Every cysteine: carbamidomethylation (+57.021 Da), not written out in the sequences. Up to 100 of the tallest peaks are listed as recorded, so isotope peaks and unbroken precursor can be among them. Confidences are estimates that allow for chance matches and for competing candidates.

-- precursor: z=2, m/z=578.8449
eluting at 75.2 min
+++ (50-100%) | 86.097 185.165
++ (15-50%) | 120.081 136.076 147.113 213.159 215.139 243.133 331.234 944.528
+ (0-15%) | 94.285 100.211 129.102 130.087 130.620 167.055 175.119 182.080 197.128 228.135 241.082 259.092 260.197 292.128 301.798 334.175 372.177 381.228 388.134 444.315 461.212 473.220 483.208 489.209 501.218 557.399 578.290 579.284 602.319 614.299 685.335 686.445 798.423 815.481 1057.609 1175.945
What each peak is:
  147.113 y_1 +K
  260.197 y_2 +L
  331.234 y_3 +A
  444.315 y_4 +L
  557.399 y_5 +L
  686.445 y_6 +E
  815.481 y_7 +E
  944.528 y_8 +E
  1057.609 y_9 +L
  213.159 b_2 +VL
  129.102 y_1-H2O
  130.087 y_1-NH3
  185.165 a_2
  215.139 int(LE-CO)
  241.082 int(EE-H2O)
  243.133 int(LE)
  259.092 int(EE)
  372.177 int(LEE)
  388.134 int(EEE)
  501.218 int(LEEE)
  86.097 imm(L/I)
Interpretation: VLEEELLALK, 99%
Modified residues: none | Formula: C53H93N11O17 | Backbone bonds with an ion: 9 of 9 | Protein's organism: Mus musculus

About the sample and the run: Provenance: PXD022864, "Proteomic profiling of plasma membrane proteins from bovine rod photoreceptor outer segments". The study's record names Bos taurus and Mus musculus. Conditions of this sample: material: retina serial section; section number: 3. For digestion, trypsin was used. Acquisition details: instrument Q Exactive HF, fragmentation HCD.